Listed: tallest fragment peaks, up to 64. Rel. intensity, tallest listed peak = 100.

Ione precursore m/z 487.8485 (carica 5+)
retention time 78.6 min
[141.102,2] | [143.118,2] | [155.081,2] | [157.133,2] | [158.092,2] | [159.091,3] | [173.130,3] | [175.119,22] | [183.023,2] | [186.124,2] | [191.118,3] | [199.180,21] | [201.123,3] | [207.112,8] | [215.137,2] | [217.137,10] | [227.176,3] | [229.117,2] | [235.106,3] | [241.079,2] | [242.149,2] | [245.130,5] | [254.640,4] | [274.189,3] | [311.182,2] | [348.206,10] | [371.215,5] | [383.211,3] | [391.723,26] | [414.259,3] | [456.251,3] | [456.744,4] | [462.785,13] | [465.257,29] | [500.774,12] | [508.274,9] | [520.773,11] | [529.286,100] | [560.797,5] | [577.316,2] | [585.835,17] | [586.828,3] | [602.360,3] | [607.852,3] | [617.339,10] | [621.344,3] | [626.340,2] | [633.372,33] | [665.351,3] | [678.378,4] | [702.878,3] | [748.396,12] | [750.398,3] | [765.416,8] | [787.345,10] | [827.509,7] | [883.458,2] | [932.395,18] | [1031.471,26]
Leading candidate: MLGKEEDEVYALGAFSGLHGRR (near certain, 99%)
Modified residues: none | Monoisotopic mass: 2434.2063 Da | Error: -0.1 ppm | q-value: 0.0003 | Protein match: Vanin 2 (VNN1, A0A5F5Q314) | Residues: 373-394 | Order taken from the database: M1-L2, G3-E8, A11-L12, G17-R21
Labelled peaks:
[141.102,2] [unknown] | [143.118,2] [unknown] | [155.081,2] [unknown] | [157.133,2] [unknown] | [158.092,2] [y1-NH3] | [159.091,3] [unknown] | [173.130,3] [unknown] | [175.119,22] [y1] | [183.023,2] [unknown] | [186.124,2] [int(GK)] | [191.118,3] [unknown] | [199.180,21] [unknown] | [201.123,3] [int(EV-CO)] | [207.112,8] [b4-NH3 2+] | [215.137,2] [unknown] | [217.137,10] [a2] | [227.176,3] [unknown] | [229.117,2] [int(EV)] | [235.106,3] [int(YA)] | [241.079,2] [unknown] | [242.149,2] [int(ALG)] | [245.130,5] [b2] | [254.640,4] [y4-NH3 2+] | [274.189,3] [unknown] | [311.182,2] [y5-NH3 2+] | [348.206,10] [y6 2+] | [371.215,5] [y3-NH3] | [383.211,3] [y7-NH3 2+] | [391.723,26] [y7 2+] | [414.259,3] [unknown] | [456.251,3] [y8-H2O 2+] | [456.744,4] [y8-NH3 2+] | [462.785,13] [unknown] | [465.257,29] [y8 2+] | [500.774,12] [y9 2+] | [508.274,9] [y4-NH3] | [520.773,11] [y10-NH3 2+] | [529.286,100] [y10 2+] | [560.797,5] [unknown] | [577.316,2] [y11-NH3 2+] | [585.835,17] [unknown] | [586.828,3] [unknown] | [602.360,3] [unknown] | [607.852,3] [unknown] | [617.339,10] [unknown] | [621.344,3] [y12 2+] | [626.340,2] [unknown] | [633.372,33] [unknown] | [665.351,3] [unknown] | [678.378,4] [y6-NH3] | [702.878,3] [y13 2+] | [748.396,12] [unknown] | [750.398,3] [unknown] | [765.416,8] [y7-NH3] | [787.345,10] [unknown] | [827.509,7] [unknown] | [883.458,2] [unknown] | [932.395,18] [b8] | [1031.471,26] [b9]

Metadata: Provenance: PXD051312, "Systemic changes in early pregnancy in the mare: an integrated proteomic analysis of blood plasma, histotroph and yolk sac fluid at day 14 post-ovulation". The biological source of the sample is Equus caballus. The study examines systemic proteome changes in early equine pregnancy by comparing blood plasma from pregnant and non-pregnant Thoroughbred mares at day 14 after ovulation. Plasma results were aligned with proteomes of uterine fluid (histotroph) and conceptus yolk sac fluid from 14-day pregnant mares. Protease for the digest: trypsin. Fragmentation used: HCD.